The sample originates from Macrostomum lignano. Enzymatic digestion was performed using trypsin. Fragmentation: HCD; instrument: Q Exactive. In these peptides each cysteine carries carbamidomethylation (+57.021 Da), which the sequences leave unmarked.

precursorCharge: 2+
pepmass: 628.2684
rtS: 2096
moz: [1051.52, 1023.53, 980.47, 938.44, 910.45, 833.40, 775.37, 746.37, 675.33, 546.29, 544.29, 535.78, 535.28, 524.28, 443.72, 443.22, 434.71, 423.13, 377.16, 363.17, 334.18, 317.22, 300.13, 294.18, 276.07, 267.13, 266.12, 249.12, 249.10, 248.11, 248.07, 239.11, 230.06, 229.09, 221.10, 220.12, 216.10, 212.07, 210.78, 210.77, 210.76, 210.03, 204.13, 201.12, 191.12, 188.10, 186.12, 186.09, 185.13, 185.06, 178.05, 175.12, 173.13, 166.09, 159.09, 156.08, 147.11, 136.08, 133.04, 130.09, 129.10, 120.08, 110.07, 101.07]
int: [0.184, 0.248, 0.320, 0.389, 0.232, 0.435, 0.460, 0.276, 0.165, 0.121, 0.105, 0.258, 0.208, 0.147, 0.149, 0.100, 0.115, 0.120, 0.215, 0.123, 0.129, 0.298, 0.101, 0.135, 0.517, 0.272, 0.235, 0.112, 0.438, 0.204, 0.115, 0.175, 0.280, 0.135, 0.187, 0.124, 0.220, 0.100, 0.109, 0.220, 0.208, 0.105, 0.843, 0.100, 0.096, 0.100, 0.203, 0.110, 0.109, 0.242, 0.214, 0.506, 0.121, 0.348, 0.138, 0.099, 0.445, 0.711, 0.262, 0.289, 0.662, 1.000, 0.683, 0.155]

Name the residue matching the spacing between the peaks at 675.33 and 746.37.
The interval measures 71.04 and matches alanine (A), residue mass 71.04.

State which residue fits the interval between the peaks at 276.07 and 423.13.
Taking the difference yields 147.06, in agreement with phenylalanine (F), residue mass 147.07.

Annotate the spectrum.
120.08 (immonium F), 133.04 (a1), 175.12 (y1), 248.07 (a2), 276.07 (b2), 423.13 (b3), 546.29 (y4), 675.33 (y5), 746.37 (y6), 833.40 (y7), 980.47 (y8)

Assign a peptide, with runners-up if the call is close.
CDFSAEELER
Assignment confidence: 0.99

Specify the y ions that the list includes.
y1, y4, y5, y6, y7 and y8.

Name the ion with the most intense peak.
The identity of the m/z 120.08 peak is immonium F: the immonium ion of phenylalanine.

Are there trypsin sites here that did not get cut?
None were missed.